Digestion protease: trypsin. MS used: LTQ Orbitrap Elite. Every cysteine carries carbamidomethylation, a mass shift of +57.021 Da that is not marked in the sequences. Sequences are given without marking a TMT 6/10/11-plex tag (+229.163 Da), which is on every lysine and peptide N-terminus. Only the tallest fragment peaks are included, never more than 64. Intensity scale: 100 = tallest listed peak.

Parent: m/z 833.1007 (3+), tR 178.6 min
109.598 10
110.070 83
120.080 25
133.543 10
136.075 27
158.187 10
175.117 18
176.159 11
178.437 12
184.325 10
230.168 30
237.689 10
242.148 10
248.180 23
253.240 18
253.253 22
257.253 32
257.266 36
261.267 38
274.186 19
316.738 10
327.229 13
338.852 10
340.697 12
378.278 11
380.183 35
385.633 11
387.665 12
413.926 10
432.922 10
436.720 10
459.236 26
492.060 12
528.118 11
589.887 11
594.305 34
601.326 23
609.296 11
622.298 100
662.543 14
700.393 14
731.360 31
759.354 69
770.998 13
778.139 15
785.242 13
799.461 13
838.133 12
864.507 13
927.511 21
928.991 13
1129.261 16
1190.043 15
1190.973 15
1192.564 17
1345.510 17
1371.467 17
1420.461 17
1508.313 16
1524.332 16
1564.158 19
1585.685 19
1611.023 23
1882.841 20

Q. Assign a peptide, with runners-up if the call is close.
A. {"DNYHLFQYFIQVVPTEVR": "very high"}

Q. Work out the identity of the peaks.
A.
* 622.30 = b3
* 110.07 = H immonium
* 759.35 = b4
* 380.18 = b4^2
* 594.31 = a3
* 731.36 = a4
* 230.17 = cleaved tag
* 136.08 = Y immonium
* 459.24 = b2
* 120.08 = F immonium
* 601.33 = y5
* 927.51 = y8
* 274.19 = y2
* 175.12 = y1
* 700.39 = y6
* 799.46 = y7
* 436.72 = b5^2

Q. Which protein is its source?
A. Endoplasmic reticulum-Golgi intermediate compartment protein 2 (MGAL_10B068879, A0A8B6F0Q7), residues 274 to 291.

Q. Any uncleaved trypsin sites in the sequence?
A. The peptide contains none.

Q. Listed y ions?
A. y1, y2, y5, y6, y7 and y8.

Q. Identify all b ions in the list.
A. b2, b3, b4 and b5.